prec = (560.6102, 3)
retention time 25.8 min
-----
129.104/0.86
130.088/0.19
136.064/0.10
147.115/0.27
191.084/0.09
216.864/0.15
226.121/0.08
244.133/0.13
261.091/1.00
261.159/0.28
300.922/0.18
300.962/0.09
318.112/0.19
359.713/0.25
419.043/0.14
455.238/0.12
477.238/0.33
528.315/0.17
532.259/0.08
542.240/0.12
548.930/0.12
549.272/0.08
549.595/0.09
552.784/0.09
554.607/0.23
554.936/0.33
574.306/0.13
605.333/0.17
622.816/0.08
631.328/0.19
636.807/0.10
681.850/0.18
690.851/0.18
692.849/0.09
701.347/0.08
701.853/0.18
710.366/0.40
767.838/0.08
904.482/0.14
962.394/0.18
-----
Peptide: YD(-18.01)GTNDKGELKSENK, probability 60%; or YD(-18.01)GTNDKGEIKSENK, probability 25%
Precursor neutral mass: 1678.809 Da
Fragment annotation, taking the likeliest candidate:
mz,ion
129.10,y1-H2O
130.09,y1-NH3
147.12,y1
244.13,y2-NH3
261.09,b2
261.16,y2
318.11,b3
359.71,y6++
477.24,y4
554.61,p-H2O+++
554.94,p-NH3+++
574.31,y10++
605.33,y5
622.82,y11-NH3++
631.33,y11++
636.81,b12-H2O++
681.85,y12++
701.85,y13-NH3++
710.37,y13++
904.48,y8
962.39,b9

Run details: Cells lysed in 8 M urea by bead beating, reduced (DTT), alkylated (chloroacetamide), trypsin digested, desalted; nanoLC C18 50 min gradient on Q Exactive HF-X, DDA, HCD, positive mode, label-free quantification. The sample: material: bacterial cells; medium: meat simulation medium; time: exponential growth phase. Peptides were produced with trypsin as the protease. MS2 spectra: HCD, acquired on Q Exactive HF-X.